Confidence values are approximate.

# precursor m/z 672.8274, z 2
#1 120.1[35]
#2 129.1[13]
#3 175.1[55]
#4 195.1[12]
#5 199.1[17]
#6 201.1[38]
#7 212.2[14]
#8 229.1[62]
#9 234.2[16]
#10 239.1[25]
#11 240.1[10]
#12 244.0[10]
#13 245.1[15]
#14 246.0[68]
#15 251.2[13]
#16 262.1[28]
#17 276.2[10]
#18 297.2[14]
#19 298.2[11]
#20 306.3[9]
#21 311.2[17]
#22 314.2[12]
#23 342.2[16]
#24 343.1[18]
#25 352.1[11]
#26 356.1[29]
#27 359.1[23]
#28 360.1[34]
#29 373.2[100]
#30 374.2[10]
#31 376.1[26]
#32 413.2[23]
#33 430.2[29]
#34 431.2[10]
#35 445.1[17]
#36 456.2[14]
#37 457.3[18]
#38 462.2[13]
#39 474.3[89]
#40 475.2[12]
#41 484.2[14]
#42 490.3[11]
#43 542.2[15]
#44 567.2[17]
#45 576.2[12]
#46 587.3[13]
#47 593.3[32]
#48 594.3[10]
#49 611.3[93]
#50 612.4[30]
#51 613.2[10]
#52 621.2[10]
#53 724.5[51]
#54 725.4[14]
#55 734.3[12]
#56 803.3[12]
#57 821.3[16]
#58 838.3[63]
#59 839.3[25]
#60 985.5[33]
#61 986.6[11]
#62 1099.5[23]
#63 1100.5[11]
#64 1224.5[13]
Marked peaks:
y1: 175.1
y2: 276.2
y3: 373.2
y4: 474.3
y5: 611.3
y5²⁺: 306.3
y6: 724.5
y7: 838.3
y8: 985.5
y9: 1099.5
b2: 246.0
b3: 360.1
b5: 621.2
b6: 734.3
y3-NH3: 356.1
b2-NH3: 229.1
b3-H2O: 342.2
b3-NH3: 343.1
imm. F: 120.1
y3+i: 374.2
y4+i: 475.2
y5+i: 612.4
y6+i: 725.4
y7+i: 839.3
y8+i: 986.6
y9+i: 1100.5
Likeliest peptide: MNNFNLHTPTR (confidence 0.99)
Mods: none; Elemental formula: C57H89N19O17S; Precursor error: -0.2 ppm; Backbone bonds with an ion: 9 of 10; Taxon: Escherichia coli; Precursor neutral mass: 1343.640 Da; Order not shown by the fragments: M1-N2

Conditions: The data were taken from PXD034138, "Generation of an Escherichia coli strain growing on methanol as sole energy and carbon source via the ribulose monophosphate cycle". The sample is from Escherichia coli. The proteins were cleaved with trypsin. The data come from Orbitrap Fusion Lumos. MS2 resolution: low (0.5 m/z tolerance).